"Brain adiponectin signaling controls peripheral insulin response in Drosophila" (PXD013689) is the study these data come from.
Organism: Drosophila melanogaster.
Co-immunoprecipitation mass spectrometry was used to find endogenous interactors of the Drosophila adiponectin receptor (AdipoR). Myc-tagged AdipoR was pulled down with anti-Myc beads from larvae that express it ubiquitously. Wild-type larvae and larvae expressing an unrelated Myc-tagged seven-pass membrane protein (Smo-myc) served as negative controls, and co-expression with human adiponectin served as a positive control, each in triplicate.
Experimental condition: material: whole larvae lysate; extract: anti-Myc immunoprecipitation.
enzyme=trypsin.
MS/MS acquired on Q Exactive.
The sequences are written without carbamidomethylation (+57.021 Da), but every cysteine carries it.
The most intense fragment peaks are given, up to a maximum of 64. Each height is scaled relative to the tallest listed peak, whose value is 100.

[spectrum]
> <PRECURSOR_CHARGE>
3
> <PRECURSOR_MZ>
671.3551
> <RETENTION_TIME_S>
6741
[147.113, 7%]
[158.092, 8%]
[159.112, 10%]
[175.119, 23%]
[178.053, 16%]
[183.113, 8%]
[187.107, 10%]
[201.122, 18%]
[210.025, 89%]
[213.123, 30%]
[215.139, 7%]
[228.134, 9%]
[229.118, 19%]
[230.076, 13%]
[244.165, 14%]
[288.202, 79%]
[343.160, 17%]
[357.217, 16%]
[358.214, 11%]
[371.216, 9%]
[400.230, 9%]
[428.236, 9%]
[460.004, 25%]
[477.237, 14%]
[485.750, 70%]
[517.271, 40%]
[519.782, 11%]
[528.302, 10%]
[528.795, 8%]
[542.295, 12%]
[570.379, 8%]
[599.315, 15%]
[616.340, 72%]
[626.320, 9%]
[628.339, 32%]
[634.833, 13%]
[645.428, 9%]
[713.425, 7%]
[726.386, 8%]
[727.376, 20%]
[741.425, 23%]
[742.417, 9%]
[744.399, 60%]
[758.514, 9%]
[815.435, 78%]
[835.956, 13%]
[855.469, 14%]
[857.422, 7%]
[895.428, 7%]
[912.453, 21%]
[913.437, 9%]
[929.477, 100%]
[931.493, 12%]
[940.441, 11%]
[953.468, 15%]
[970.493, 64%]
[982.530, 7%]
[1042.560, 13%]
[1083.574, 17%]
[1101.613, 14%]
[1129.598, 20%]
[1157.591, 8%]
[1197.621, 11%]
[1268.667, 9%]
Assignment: RKDVEINDLNAQVNDLR (0.99)
Formula: C83H142N28O30
Matched intensity: 70%
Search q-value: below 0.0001
Neutral mass: 2011.043 Da
Residues whose order the peaks leave open: R1-D3, V4-E5, N14-D15
Peak annotations:
ion	m/z
y1	175.119
y2	288.202
y4	517.271
y5	616.340
y6	744.399
y7	815.435
y8	929.477
y9	1042.560
y10	1157.591
b3	400.230
b5	628.339
b6	741.425
b6++	371.216
b7	855.469
b7++	428.236
b8	970.493
b8++	485.750
b9	1083.574
b9++	542.295
b10	1197.621
b10++	599.315
b11	1268.667
b11++	634.833
y1-NH3	158.092
y6-H2O	726.386
y6-NH3	727.376
y8-NH3	912.453
b8-NH3	953.468
b8-NH3++	477.237
b11-NH3++	626.320
a6	713.425
int VE-CO	201.122
int IN	228.134
int VE	229.118
int ND	230.076
int IND	343.160